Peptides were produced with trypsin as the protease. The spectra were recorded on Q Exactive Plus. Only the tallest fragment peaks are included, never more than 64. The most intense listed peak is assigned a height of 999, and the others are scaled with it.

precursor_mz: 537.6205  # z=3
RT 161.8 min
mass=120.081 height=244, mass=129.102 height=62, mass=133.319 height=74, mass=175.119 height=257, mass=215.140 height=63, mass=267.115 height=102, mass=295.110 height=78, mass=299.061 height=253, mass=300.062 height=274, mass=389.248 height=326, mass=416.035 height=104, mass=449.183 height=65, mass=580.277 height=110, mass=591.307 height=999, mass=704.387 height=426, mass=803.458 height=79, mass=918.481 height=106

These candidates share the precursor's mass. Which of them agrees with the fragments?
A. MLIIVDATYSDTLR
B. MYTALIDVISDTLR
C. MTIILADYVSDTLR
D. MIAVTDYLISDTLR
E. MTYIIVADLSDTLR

Answer: B, MYTALIDVISDTLR.

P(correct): 0.99
Assignments:
y1+ 175.12
int TL 215.14
a2+ 267.12
b2+ 295.11
y3+ 389.25
b4-H2O+ 449.18
b5+ 580.28
y5+ 591.31
y6+ 704.39
y7+ 803.46
y8+ 918.48